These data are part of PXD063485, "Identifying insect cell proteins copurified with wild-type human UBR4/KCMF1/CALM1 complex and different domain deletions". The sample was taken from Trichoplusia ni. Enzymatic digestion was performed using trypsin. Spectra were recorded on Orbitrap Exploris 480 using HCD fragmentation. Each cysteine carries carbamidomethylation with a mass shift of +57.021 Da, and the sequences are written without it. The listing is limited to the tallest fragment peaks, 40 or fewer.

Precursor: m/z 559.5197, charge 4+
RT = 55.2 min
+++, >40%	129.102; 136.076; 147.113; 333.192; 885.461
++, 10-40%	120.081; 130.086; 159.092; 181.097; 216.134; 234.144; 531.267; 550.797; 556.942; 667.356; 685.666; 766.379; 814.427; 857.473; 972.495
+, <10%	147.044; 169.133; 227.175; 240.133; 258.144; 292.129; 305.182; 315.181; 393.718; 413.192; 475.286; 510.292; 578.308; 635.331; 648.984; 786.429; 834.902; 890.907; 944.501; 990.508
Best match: YQFQHFDNPSARPGDSLQK (90%)
PTMs: none
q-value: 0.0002
Taxon: Trichoplusia ni
Order not fixed by the main ion series: Y1-Q2, F3-Q4, F6-D7, P9-D15, S16-Q18
Marked peaks:
| m/z | ion |
|---|---|
| 136.076 | imm(Y) |
| 147.113 | y1 |
| 129.102 | y1-H2O |
| 130.086 | y1-NH3 |
| 120.081 | imm(F) |
| 766.379 | y14(2+) |
| 556.942 | y15(3+) |
| 258.144 | y2-NH3 |
| 578.308 | y11(2+) |
| 292.129 | b2 |
| 834.902 | y15(2+) |
| 635.331 | y12(2+) |
| 475.286 | y4 |
| 413.192 | internal FQH |